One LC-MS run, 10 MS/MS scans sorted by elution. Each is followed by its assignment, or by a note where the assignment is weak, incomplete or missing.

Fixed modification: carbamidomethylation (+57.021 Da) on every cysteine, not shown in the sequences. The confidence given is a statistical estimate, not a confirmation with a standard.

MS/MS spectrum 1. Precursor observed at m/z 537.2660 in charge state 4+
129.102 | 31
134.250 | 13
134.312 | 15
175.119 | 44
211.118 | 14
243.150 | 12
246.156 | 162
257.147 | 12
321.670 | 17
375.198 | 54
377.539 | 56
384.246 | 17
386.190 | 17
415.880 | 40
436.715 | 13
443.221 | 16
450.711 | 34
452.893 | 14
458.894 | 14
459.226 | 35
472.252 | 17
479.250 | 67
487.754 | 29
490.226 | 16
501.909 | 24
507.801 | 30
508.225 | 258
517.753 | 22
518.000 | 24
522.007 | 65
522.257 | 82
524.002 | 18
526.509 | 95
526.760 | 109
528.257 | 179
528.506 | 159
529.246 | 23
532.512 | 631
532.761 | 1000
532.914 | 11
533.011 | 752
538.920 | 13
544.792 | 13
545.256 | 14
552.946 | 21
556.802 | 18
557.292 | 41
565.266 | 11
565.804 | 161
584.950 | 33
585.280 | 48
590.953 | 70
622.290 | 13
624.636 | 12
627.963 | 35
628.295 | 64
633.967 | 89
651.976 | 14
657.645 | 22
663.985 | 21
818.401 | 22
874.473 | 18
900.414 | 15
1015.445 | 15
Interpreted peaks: nothing assigned
First choice: unassigned
Measured neutral mass: 2145.035 Da

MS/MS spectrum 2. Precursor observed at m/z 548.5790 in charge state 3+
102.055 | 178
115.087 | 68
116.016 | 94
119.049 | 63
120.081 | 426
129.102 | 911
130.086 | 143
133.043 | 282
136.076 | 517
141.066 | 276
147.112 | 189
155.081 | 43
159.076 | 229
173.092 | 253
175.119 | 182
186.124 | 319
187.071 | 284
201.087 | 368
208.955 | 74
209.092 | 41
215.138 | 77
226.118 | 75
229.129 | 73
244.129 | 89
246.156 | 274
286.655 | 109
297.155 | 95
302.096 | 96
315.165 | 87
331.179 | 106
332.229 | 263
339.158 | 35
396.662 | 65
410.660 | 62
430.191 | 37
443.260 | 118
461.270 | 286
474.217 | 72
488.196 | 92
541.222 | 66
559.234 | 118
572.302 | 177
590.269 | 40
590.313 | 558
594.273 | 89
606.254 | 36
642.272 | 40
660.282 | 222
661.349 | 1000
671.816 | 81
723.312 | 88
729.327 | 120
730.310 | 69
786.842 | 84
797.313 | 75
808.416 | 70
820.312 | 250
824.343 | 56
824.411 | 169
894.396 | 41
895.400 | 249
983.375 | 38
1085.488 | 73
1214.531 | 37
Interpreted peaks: nothing assigned
First choice: no reliable match
Measured neutral mass: 1642.715 Da

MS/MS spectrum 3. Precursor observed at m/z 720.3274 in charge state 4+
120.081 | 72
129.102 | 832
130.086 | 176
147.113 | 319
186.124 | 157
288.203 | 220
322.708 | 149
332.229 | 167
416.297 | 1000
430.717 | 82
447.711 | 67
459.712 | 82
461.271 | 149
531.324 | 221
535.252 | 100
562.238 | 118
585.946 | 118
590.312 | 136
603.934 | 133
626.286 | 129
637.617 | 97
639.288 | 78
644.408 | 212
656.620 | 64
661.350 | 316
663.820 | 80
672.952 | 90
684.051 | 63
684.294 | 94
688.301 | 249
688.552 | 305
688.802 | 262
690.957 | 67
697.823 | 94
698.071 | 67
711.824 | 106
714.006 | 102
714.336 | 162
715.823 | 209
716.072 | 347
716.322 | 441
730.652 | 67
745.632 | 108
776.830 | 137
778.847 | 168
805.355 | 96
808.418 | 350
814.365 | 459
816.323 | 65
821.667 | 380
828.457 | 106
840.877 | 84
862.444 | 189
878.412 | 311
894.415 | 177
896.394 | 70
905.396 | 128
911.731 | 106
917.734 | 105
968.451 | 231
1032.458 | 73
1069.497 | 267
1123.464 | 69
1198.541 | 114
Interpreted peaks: nothing assigned
First choice: unidentified
Measured neutral mass: 2877.280 Da

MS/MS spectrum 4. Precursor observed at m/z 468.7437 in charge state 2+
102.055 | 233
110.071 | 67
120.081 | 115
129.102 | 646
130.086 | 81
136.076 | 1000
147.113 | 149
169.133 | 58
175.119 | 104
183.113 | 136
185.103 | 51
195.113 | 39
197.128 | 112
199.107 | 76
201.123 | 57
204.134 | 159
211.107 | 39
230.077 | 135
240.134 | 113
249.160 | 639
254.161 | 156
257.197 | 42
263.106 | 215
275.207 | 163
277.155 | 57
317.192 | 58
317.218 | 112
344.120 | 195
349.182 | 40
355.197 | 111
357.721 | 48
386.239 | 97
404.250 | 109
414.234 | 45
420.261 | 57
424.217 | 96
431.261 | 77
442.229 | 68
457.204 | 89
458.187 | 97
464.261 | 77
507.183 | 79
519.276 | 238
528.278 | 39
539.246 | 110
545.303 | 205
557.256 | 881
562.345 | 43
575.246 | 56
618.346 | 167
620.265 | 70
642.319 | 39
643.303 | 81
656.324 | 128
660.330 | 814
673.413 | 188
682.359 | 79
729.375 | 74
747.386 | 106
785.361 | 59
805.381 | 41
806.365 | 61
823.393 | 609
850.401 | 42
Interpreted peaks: nothing assigned
First choice: unknown
Measured neutral mass: 935.473 Da

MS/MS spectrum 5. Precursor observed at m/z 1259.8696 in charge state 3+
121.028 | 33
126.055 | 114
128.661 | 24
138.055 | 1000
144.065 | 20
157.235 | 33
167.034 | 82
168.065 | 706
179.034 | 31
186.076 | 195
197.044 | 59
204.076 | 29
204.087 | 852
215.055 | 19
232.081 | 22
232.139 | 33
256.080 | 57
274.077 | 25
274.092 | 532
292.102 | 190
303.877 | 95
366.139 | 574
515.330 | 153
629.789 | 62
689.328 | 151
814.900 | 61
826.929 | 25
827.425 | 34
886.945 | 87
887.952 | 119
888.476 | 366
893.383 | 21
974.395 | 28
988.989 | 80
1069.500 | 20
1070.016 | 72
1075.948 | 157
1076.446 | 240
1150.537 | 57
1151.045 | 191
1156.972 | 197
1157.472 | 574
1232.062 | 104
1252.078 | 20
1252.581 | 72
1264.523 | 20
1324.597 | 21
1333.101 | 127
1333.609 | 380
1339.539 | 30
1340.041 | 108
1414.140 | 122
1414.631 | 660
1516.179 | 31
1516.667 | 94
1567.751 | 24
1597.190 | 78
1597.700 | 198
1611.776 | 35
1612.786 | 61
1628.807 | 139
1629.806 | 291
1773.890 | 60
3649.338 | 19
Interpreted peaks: nothing assigned
First choice: no peptide assigned
Measured neutral mass: 3776.587 Da

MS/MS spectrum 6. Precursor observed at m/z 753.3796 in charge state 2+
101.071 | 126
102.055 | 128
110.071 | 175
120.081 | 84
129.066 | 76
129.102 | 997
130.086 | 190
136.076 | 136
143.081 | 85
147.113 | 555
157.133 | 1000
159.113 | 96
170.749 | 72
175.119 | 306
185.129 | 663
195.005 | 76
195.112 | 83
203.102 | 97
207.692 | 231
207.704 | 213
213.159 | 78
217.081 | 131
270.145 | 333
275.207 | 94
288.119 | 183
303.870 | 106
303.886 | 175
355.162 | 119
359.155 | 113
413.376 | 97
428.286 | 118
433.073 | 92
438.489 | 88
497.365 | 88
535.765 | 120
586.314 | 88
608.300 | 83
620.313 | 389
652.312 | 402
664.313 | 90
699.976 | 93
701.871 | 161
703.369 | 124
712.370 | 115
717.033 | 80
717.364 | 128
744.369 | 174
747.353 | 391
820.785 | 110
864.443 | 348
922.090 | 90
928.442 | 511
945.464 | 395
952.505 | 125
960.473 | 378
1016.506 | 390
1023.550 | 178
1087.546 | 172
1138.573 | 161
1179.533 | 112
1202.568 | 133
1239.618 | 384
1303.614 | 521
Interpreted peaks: nothing assigned
First choice: no confident match
Measured neutral mass: 1504.745 Da

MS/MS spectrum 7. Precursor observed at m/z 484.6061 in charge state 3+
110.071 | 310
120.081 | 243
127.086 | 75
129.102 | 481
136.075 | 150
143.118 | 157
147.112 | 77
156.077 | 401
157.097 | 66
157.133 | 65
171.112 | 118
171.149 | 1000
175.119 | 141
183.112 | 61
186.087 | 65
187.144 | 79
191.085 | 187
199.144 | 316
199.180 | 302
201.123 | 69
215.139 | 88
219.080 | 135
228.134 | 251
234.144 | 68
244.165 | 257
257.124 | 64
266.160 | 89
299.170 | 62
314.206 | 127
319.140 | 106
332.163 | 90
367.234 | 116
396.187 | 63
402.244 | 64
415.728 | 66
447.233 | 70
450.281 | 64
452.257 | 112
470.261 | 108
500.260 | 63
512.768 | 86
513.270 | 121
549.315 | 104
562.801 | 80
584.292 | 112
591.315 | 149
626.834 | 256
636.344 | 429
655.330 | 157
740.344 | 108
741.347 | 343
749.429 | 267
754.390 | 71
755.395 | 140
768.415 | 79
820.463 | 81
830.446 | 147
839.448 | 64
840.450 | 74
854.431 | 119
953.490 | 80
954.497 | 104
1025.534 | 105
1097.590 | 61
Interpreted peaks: nothing assigned
First choice: none found
Measured neutral mass: 1450.796 Da

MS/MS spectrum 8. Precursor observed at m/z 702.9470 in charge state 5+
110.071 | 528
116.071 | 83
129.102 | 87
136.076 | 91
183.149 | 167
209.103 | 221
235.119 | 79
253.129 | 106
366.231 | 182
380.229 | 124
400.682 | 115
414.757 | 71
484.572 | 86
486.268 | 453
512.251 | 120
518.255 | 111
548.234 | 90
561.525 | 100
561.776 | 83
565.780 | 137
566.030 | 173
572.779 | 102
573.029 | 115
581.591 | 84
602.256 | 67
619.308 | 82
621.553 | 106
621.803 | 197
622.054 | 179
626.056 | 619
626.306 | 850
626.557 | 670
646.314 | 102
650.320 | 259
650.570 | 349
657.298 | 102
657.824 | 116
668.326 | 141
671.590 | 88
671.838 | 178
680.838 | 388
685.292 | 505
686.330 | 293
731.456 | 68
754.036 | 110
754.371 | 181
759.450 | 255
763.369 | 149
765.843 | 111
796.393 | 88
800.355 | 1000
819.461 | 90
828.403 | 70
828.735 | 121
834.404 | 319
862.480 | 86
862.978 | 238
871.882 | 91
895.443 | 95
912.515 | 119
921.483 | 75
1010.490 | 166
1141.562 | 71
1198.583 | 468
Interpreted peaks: nothing assigned
First choice: no peptide assigned
Measured neutral mass: 3509.699 Da

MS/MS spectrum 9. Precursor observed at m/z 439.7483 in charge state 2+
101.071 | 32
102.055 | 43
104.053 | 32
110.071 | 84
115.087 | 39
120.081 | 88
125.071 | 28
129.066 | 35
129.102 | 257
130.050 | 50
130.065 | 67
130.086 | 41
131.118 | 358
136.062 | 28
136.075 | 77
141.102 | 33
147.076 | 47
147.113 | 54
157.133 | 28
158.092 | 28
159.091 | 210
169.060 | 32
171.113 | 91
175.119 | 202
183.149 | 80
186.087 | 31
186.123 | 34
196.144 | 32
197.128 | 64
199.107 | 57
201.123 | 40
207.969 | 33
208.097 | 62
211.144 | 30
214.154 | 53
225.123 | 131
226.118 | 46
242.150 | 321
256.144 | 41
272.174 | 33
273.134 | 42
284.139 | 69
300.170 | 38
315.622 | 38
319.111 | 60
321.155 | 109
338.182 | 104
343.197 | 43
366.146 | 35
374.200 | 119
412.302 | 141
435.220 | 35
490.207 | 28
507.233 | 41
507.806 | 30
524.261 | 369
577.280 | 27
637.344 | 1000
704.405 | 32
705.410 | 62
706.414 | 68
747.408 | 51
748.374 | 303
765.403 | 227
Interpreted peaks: nothing assigned
First choice: unknown
Measured neutral mass: 877.482 Da

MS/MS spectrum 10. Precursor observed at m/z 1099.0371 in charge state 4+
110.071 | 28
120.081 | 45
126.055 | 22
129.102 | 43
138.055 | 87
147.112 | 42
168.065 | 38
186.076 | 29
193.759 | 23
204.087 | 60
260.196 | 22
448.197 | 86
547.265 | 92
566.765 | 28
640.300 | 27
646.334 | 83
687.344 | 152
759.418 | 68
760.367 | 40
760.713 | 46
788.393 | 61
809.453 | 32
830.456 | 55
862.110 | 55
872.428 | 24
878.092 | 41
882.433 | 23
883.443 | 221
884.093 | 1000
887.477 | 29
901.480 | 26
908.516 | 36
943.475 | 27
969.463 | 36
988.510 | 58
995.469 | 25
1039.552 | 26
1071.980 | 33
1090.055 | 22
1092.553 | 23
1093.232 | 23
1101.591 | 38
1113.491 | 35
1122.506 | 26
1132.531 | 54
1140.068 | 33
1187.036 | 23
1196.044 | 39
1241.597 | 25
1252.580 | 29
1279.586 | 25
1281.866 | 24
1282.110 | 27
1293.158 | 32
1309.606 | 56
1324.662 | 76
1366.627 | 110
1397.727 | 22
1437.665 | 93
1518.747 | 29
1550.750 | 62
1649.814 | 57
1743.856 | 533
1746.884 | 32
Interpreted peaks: nothing assigned
First choice: none found
Measured neutral mass: 4392.119 Da
Some peaks fit a peptide that may have been co-isolated: YFHVVIAGPQDSPFEGGTFK/2 at m/z 1098.54, with y1 147.112, b3 448.197, b4 547.265, b5 646.334, b6 759.418, b7 830.456, y8 882.433, b8 887.477, y9 969.463, y12 1309.606, y13 1366.627, y14 1437.665, y15 1550.750, y16 1649.814

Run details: The sample originates from Homo sapiens. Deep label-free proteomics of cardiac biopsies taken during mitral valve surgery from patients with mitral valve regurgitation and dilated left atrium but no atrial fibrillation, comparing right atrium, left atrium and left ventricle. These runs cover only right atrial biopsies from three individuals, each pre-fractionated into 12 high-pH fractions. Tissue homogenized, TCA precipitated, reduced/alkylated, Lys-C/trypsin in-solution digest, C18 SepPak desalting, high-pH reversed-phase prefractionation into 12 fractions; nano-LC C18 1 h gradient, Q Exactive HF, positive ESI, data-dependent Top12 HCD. Protein digestion was performed with trypsin. Fragmentation = HCD.